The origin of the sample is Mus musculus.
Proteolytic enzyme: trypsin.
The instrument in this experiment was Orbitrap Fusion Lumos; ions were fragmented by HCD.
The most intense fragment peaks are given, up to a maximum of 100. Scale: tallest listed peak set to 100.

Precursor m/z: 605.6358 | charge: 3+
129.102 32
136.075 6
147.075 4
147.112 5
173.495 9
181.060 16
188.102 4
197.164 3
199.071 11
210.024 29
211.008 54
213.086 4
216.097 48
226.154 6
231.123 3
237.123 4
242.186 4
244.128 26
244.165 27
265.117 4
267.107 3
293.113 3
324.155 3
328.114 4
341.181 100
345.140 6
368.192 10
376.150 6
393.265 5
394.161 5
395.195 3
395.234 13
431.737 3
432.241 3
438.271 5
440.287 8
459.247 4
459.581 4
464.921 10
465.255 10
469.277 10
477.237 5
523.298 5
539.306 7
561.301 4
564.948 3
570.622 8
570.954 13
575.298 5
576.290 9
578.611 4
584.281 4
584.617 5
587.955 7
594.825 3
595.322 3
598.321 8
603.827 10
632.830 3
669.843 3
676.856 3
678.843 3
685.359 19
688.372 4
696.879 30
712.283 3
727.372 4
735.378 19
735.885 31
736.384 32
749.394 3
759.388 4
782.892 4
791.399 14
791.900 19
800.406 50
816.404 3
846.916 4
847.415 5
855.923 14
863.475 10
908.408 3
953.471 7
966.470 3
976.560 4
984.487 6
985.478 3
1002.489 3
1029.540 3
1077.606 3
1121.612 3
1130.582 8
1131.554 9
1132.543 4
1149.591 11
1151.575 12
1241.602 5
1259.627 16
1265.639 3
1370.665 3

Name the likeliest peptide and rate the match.
SQETYETLKHEKPPQ (99%)

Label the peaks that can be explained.
147.08 y1; 244.13 y2; 341.18 y3; 469.28 y4; 598.32 y5; 735.38 y6; 368.19 y6 2+; 863.48 y7; 432.24 y7 2+; 976.56 y8; 1077.61 y9; 539.31 y9 2+; 603.83 y10 2+; 685.36 y11 2+; 735.89 y12 2+; 800.41 y13 2+; 216.10 b2; 345.14 b3; 324.16 y3-NH3; 594.83 y10-H2O 2+; 595.32 y10-NH3 2+; 727.37 y12-NH3 2+; 791.40 y13-H2O 2+; 791.90 y13-NH3 2+; 855.92 y14-NH3 2+; 199.07 b2-NH3; 328.11 b3-NH3; 188.10 a2; 226.15 int. KP; 237.12 int. TY-CO; 242.19 int. LK; 265.12 int. TY; 267.11 int. HE; 293.11 int. YE; 376.15 int. ETY-H2O; 394.16 int. ETY; 523.30 int. KHEK; 136.08 imm. Y; 736.38 y12 2+ iso1